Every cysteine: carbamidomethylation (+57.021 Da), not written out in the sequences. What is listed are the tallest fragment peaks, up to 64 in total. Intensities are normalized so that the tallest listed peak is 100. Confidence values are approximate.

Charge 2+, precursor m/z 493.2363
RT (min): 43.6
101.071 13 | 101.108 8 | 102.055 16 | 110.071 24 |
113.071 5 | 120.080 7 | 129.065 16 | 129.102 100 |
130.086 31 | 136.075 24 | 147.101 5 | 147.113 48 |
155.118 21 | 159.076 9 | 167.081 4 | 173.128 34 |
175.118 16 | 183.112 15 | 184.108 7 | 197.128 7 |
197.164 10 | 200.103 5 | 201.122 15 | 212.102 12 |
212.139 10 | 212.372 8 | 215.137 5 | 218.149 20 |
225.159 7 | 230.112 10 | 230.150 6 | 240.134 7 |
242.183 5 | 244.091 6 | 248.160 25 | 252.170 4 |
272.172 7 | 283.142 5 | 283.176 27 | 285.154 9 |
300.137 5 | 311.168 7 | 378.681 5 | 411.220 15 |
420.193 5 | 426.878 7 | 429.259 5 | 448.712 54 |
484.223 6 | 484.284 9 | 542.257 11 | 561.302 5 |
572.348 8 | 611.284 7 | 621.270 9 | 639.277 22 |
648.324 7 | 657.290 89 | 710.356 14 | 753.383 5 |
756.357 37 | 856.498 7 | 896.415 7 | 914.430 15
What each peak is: 147.11 (y1), 248.16 (y2), 411.22 (y3), 542.26 (y4), 657.29 (y5), 756.36 (y6), 378.68 (y6^2+), 914.43 (y8), 129.07 (b2), 230.11 (b3), 129.10 (y1-H2O), 130.09 (y1-NH3), 230.15 (y2-H2O), 639.28 (y5-H2O), 896.42 (y8-H2O), 448.71 (y8-H2O^2+), 212.10 (b3-H2O), 311.17 (b4-H2O), 101.07 (a2), 484.22 (parent-H2O^2+), 159.08 (GT internal), 173.13 (TV-CO internal), 183.11 (TV-H2O internal), 201.12 (TV internal), 101.11 (immonium K), 136.08 (immonium Y)
Suggested sequence: AGTVS(fo)MYTK (0.90)
Chemical formula: C42H68N10O15S | Precursor error: -0.6 ppm | Matched intensity: 65% | Bonds covered: 8 of 8 | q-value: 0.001 | Protein: NAD(P) transhydrogenase, mitochondrial (Nnt, Q61941) | Protein's organism: Mus musculus | Order taken from the database: none

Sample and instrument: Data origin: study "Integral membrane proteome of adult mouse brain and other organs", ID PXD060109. The sample comes from Mus musculus. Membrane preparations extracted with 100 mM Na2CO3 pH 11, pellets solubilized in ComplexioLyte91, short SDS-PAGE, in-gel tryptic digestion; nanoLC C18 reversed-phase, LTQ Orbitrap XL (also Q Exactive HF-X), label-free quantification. The sample: genotype: wild type; material: heart; extract: integral membrane fraction (carbonate-extracted); time: adult. Protein cleavage by trypsin.